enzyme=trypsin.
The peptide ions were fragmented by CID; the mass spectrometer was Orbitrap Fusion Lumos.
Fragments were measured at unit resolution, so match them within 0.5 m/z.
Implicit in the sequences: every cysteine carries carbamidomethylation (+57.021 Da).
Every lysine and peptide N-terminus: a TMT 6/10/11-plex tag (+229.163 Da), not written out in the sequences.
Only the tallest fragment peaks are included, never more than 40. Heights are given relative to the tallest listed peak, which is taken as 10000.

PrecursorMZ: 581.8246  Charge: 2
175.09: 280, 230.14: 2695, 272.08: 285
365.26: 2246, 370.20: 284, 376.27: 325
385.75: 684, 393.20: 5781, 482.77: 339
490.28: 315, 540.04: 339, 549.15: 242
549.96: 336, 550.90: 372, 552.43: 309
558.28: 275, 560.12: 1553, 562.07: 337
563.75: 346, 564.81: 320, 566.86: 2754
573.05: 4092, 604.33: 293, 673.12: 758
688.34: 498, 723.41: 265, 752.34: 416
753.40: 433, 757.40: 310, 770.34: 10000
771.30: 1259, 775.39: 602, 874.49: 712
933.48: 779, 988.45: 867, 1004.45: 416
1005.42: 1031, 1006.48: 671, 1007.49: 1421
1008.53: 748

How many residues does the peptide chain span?
8 residues in total.

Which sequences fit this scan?
YPPTSVNR [confident]

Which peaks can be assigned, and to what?
y1 175.09
y2-17 272.08
a1 365.26
y3-18 370.20
y7(2+) 385.75
b1 393.20
b2 490.28
y5-18 558.28
precursor-18(2+) 573.05
b4 688.34
y7-18 752.34
y7-17 753.40
b5-18 757.40
y7 770.34
y7 13C 771.30
b5 775.39
b6 874.49
b7 988.45

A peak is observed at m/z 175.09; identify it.
The peak at m/z 175.09 is assigned to y1, which represents the last residue (R), charge 1+.

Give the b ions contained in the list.
b1, b2, b4, b5, b6 and b7.